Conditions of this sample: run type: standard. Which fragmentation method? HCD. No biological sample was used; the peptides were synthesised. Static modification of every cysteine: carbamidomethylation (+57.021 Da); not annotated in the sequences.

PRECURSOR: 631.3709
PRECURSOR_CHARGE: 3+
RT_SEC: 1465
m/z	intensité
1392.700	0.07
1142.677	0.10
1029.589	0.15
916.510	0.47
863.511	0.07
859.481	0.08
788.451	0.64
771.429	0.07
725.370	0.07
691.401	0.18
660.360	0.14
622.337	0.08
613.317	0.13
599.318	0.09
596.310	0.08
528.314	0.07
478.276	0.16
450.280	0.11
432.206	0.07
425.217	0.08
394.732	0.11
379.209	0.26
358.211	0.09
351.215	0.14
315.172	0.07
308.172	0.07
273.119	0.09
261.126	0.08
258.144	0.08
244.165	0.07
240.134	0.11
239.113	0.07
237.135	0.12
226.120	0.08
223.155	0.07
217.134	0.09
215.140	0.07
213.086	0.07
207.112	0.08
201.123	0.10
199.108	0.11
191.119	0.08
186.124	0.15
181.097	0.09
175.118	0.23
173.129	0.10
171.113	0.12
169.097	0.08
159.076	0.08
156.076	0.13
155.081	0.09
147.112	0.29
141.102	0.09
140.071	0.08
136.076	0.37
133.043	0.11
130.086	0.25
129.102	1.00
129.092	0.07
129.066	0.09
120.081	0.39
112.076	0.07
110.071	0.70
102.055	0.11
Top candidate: AGLHVSGKLLGAPPRPGHK
Match confidence: high, 99%
Not ruled out: none in contention
Chemical formula: C85H142N28O21
Cleavages seen: 11 of 18
Order not fixed by the main ion series: A1-G2, L3-H4, S6-G7, P14-H18
Matched peaks:
110.071 → immonium H
129.066 → b2
129.102 → y1-H2O
130.086 → y1-NH3
147.112 → y1
226.120 → GAP internal
308.172 → GLH internal
351.215 → a4
379.209 → b4
394.732 → y7++
450.280 → a5
478.276 → b5
622.337 → b7
691.401 → y6
771.429 → y7-NH3
788.451 → y7
859.481 → y8
863.511 → b9
916.510 → y9
1029.589 → y10
1142.677 → y11